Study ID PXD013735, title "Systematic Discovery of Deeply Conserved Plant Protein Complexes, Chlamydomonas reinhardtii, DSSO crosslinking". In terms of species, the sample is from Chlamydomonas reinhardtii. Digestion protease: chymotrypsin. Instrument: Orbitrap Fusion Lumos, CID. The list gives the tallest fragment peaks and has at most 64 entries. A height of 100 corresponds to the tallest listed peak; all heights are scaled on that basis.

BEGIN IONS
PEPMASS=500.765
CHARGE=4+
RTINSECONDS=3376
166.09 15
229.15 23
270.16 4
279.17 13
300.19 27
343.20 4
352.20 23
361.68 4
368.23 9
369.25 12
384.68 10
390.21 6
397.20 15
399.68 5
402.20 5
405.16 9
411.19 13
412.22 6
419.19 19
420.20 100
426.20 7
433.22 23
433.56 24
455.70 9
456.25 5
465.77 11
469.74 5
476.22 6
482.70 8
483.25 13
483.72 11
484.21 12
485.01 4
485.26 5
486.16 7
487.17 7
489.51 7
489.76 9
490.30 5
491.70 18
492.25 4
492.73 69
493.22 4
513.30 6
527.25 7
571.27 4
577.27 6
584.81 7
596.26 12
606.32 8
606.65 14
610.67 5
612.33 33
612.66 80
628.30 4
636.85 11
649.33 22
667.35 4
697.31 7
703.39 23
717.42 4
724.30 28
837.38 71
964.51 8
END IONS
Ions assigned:
166.09 → y1 +F
703.39 → y6
352.20 → y6²⁺
270.16 → b5²⁺
584.81 → b10²⁺
390.21 → b10³⁺
649.33 → b11²⁺ +E
433.22 → b11³⁺
612.33 → b16³⁺
667.35 → parent³⁺
433.56 → b11³⁺ 13C
Ranking:
1. AKPLEPKWAM[Oxidation]EPGRLNF - 90%
Formula: C92H142N24O24S
Monoisotopic mass: 1999.0350 Da
Matched intensity: 19%
Bond coverage: 4 of 16
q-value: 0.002
Precursor neutral mass: 1999.031 Da